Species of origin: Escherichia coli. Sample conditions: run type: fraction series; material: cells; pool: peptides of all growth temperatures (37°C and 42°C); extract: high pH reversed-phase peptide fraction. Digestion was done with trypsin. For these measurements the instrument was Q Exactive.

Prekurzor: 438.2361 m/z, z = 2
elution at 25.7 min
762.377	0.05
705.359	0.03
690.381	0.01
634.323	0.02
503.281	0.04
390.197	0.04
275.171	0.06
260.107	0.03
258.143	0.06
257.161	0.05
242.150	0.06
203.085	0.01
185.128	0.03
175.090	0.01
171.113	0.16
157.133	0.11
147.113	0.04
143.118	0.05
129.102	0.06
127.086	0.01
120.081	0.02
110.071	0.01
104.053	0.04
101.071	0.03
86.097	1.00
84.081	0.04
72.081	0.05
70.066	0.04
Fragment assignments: Imm-K-17 = 84.081; Imm-L/I = 86.097; Imm-Q = 101.071; Imm-M = 104.053; y1-18 = 129.102; a2 = 143.118; y1 = 147.113; b2 = 171.113; internal-AM-28 = 175.090; internal-AM = 203.085; b3 = 242.150; y2-18 = 257.161; y2-17 = 258.143; internal-GAM = 260.107; y2 = 275.171; y3 = 390.197; y4 = 503.281; y5 = 634.323; y6 = 705.359; y7 = 762.377
Peptide call: LGAMLDQK [0.99]
PTMs: none; Mass error: -0.7 ppm; Intensity explained: 87%; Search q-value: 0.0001; Taxon: Escherichia coli; Stretches of unproven order: none